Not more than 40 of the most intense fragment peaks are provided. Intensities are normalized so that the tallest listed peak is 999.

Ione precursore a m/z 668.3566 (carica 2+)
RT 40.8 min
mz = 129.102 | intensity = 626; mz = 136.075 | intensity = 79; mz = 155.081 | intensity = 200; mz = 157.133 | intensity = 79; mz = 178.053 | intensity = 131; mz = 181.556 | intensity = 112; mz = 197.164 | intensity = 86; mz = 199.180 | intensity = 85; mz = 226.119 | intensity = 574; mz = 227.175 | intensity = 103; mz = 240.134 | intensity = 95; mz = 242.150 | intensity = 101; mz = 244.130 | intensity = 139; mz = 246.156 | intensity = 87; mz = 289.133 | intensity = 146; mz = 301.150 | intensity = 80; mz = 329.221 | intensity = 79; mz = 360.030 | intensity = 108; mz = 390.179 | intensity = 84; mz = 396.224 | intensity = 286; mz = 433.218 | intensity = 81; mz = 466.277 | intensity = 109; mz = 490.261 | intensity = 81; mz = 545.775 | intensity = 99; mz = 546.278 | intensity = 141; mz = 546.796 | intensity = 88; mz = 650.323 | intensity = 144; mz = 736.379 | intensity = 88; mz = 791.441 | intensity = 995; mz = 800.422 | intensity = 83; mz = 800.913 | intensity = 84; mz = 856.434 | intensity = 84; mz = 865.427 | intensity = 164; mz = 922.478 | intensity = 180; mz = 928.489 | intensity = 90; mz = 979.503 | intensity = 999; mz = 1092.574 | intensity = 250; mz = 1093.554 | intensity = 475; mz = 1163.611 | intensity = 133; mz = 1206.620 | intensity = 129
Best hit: ATAIGMPVEKRY (99%)
Mods: none | Elemental formula: C59H98N16O17S | Monoisotopic mass: 1334.7017 Da | Precursor mass error: -2.3 ppm | Matched intensity: 54% | Cleavages seen: 6 of 11 | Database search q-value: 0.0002 | From protein: Major facilitator superfamily domain-containing protein 10 (MFSD10, Q14728) | Species: Homo sapiens | Observed mass: 1334.699 Da
Fragment matches: 466.277 = y3 +KRY, 791.441 = y6 +PVE, 396.224 = y6++, 922.478 = y7 +M, 979.503 = y8 +G, 490.261 = y8++, 1092.574 = y9 +I, 546.796 = y9++, 1163.611 = y10 +A, 244.130 = b3 +ATA, 155.081 = b2-H2O, 226.119 = b3-H2O, 242.150 = int. AIG, 136.075 = imm(Y)

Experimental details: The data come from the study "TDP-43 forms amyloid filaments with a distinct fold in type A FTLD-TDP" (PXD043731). Organism(s): Homo sapiens. The study determines cryo-EM structures of assembled TDP-43 filaments from prefrontal cortex of individuals with type A FTLD-TDP. Mass spectrometry of the sarkosyl-insoluble, pronase-treated filament fraction was used to identify post-translational modifications of assembled TDP-43. The two runs are STAGE-tip fractions of chymotryptic digests; there is no control group. Protein cleavage by chymotrypsin. MS2 spectra: HCD, acquired on Orbitrap Eclipse.